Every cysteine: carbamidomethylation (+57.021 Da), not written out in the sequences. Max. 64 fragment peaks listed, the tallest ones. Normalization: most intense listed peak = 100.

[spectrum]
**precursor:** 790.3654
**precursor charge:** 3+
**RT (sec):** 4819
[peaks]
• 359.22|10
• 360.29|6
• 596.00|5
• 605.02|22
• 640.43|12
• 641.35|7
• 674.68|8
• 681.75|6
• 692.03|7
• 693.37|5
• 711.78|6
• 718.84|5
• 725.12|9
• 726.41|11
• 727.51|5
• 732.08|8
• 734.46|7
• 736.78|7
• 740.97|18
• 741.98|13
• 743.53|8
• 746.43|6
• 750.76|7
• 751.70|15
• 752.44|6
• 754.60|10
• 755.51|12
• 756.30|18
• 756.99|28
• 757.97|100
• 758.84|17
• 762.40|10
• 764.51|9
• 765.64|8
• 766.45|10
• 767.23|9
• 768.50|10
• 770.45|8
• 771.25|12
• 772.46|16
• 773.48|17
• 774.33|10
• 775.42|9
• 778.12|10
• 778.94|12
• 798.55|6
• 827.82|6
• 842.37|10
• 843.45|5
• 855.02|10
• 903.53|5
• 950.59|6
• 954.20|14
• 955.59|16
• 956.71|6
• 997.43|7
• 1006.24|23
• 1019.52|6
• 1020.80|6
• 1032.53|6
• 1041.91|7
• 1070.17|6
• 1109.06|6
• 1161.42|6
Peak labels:
precursor-H3PO4+++ 757.97
b19++ 1006.24
y12++ 605.02
y9 955.59
y18++ 954.20
y6 640.43
y7 or b14-H2O++ 755.51
y16++ 855.02
y8 842.37
y3 359.22
b14++ 764.51
y9 iso1 956.71
b10 1161.42
y15++ 798.55
b9 1032.53
y8 iso1 843.45
b8 903.53
Plausible peptides:
* [Gln->pyro-Glu]-QS[Phospho]PSPTLEEEPGVLSDPALPDK: 60%
* [Gln->pyro-Glu]-QSPS[Phospho]PTLEEEPGVLSDPALPDK: 35%
Localization is not certain.
From protein: 3',5'-cyclic-AMP phosphodiesterase 4A (Pde4a, O89084)
Location: 671-692
Organism: Mus musculus
Observed mass: 2368.074 Da

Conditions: Source species: Mus musculus. Sample conditions: material: hippocampus; time: 9 months of age; extract: TiO2-enriched phosphopeptides. The proteins underwent trypsin digestion. Spectra were acquired by CID fragmentation; the instrument was LTQ Orbitrap Elite. Expect fragment mass errors of up to 0.5 m/z.